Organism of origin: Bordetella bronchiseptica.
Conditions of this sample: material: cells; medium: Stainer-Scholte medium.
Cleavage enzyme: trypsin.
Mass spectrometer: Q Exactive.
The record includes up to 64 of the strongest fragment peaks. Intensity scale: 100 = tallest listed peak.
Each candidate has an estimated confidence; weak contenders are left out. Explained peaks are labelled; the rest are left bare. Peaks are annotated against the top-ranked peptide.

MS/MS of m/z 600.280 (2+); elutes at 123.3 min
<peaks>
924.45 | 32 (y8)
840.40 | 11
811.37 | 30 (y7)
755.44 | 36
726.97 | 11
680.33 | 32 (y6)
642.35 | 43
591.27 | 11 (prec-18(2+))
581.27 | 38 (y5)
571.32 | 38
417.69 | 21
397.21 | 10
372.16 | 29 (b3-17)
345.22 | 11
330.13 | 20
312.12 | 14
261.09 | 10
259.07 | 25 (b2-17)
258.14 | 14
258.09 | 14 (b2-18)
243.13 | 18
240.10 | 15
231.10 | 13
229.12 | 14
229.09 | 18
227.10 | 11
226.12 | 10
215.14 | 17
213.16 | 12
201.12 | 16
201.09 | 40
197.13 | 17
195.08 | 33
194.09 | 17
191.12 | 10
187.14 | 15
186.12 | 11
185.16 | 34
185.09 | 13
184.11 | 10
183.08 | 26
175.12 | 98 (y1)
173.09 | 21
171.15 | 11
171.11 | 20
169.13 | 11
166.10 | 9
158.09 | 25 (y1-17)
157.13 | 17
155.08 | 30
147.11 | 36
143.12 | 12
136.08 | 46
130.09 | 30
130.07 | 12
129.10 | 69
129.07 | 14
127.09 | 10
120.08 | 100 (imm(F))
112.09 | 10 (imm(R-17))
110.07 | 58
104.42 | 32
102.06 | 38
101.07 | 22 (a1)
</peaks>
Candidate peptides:
1) QM[+15.9949]LMVSGFDR 99%
Monoisotopic mass: 1198.5475 Da | Matched intensity: 30% | Bonds covered: 5 of 9 | Protein: Aspartate--tRNA(Asp/Asn) ligase (aspS, Q7WR42) | Organism: Bordetella bronchiseptica | Order not fixed by the main ion series: Q1-M2, S6-D9
Probable co-eluting peptide: EAEILAPEVAR, 2+, precursor 599.33. Ions: 201.09 b2, 330.13 b3, 345.22 y3, 571.32 y5, 642.35 y6, 755.44 y7